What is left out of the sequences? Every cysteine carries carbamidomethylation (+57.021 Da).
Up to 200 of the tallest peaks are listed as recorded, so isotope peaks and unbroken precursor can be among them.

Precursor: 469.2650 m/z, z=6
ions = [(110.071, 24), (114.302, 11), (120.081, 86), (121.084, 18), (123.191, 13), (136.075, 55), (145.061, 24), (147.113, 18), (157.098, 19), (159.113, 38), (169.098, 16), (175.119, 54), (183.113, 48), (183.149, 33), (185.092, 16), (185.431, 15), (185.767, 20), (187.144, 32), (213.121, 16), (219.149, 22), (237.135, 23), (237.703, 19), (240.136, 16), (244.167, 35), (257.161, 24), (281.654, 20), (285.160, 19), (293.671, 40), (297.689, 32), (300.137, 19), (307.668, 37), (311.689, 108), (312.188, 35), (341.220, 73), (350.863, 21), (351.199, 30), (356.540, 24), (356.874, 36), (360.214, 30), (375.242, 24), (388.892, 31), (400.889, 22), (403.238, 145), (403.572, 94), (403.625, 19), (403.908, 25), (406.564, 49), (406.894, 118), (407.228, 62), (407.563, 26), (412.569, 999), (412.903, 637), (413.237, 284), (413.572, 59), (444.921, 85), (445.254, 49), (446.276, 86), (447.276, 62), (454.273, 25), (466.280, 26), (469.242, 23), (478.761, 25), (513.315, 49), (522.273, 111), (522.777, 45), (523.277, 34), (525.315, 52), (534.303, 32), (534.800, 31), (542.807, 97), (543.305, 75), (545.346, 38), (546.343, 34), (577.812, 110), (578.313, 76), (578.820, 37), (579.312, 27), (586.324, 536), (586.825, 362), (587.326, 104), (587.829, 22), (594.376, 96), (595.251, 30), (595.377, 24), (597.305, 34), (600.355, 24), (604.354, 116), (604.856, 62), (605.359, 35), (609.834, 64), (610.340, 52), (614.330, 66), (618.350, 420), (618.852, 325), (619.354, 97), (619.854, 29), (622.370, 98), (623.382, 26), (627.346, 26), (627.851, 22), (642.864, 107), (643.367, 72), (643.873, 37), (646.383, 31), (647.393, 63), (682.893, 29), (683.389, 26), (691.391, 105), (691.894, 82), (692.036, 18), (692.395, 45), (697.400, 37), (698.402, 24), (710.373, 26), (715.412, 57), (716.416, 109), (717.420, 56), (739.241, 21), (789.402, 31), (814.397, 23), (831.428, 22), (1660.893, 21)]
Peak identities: 136.08: immonium Y; 145.06: int. SG; 147.11: y1; 157.10: int. PS-28; 169.10: int. AP; 185.09: int. PS; 244.17: y2; 297.69: y5^2; 307.67: b5^2; 341.22: y3; 356.54: b9^3; 388.89: b10^3; 412.57: b11^3; 412.90: b11^3 iso1; 413.24: b11^3 iso2; 413.57: b11^3 iso3; 444.92: b12^3; 445.25: b12^3 iso1; 469.24: int. PISGGG; 534.30: b9^2; 534.80: b9^2 iso1; 542.81: y10^2; 543.31: y10^2 iso1; 577.81: y11-17^2; 578.31: y11-17^2 iso1; 586.32: y11^2; 586.83: y11^2 iso1; 587.33: y11^2 iso2; 587.83: y11^2 iso3; 594.38: y5; 595.38: y5 iso1; 597.31: b5-17; 609.83: b11-17^2; 610.34: b11-17^2 iso1; 614.33: b5; 618.35: b11^2; 618.85: b11^2 iso1; 619.35: b11^2 iso2; 619.85: b11^2 iso3; 622.37: int. PSLRPA; 642.86: y12^2; 643.37: y12^2 iso1; 643.87: y12^2 iso2; 691.39: y13^2; 691.89: y13^2 iso1; 692.40: y13^2 iso2
Peptide: KREEAPSLRPAPPPISGGGYRPRPPK (confident)
Formula: C125H204N40O34
Calculated monoisotopic mass: 2809.5464 Da
Error: -0.0 ppm
Explained intensity: 65%
Bond coverage: 13 of 25
From protein: Fibrinogen beta chain (FGB, A0A6J2DE39)
Organism: Zalophus californianus
Observed mass: 2809.546 Da

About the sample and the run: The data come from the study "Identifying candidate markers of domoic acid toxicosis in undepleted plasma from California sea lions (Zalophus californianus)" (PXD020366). The biological material was derived from Zalophus californianus. Conditions of this sample: material: plasma, undepleted. The digesting enzyme was trypsin. Mass spectrometer used: Orbitrap Fusion Lumos.